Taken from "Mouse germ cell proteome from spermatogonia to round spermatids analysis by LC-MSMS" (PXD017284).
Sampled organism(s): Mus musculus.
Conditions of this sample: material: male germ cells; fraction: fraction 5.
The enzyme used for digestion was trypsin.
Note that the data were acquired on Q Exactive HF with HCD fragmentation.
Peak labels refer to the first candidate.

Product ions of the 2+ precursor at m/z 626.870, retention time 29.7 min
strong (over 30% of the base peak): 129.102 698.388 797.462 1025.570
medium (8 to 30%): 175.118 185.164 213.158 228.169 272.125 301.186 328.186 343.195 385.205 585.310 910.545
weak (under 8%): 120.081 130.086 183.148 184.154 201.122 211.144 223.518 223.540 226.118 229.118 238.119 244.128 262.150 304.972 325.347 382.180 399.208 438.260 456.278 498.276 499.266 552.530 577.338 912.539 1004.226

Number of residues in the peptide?
Peptide length = 11 residues.

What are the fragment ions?
175.118,y(1) +R
262.150,y(2) +S
399.208,y(3) +H
498.276,y(4) +V
585.310,y(5) +S
698.388,y(6) +L
797.462,y(7) +V
910.545,y(8) +L
1025.570,y(9) +D
577.338,y(10)^2 +K
228.169,b(2) +VK
343.195,b(3) +D
456.278,b(4) +L
382.180,y(3)-NH3
211.144,b(2)-NH3
185.164,LV-CO internal
201.122,LS internal
213.158,LV internal
229.118,DL internal
244.128,KD internal
328.186,DLV internal

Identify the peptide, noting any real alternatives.
VKDLVLSVHSR
Chance of being right: 99%
Alternatives: none

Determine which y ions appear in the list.
y1, y2, y3, y4, y5, y6, y7, y8, y9 and y10.

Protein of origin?
Spliceosome associated factor 3, U4/U6 recycling protein (Sart3, Q9JLI8), residues 361 to 371.

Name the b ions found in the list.
b2, b3 and b4.

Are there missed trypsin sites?
The missed-cleavage count is 1, with no cut after K2.